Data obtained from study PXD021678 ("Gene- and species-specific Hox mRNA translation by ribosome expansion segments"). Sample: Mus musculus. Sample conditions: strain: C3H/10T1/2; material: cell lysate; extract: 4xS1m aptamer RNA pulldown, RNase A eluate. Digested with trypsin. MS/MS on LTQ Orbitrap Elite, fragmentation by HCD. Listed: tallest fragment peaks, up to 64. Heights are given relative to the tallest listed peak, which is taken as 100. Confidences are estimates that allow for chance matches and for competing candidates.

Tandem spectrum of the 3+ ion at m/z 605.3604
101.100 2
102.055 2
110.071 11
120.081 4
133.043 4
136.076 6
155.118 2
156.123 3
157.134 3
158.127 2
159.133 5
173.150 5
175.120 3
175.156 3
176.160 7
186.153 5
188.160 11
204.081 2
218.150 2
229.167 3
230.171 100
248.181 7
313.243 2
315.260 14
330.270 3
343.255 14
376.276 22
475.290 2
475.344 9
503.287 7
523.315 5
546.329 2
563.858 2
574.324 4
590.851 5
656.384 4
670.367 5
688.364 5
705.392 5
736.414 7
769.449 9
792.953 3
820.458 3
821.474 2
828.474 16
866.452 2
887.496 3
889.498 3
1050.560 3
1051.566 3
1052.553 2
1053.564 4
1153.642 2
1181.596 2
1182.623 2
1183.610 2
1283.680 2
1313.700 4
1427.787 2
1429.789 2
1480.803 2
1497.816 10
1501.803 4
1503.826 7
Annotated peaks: 376.276 y1 +K(+229.16) | 475.344 y2 +V | 769.449 y4 +YM | 563.858 y5++ +K(+229.16) | 736.414 y8++ +C(+57.02)AN | 343.255 b1 +(+229.16)-I | 503.287 b2 +C(+57.02) | 574.324 b3 +A | 688.364 b4 +N | 523.315 b5++ +K(+229.16) | 670.367 b7++ +YM | 315.260 a1 | 475.290 a2 | 546.329 a3 | 133.043 immonium C(cam) | 136.076 immonium Y | 230.171 intact tag
Possible peptides:
1. (+229.16)-IC(+57.02)ANK(+229.16)YMVK(+229.16), probability 99%
Molecular formula: C73[13C]12H143N16[15N]3O19S2; Precursor error: +1.7 ppm; Share of listed intensity explained: 54%; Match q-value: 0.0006; Observed mass: 1813.059 Da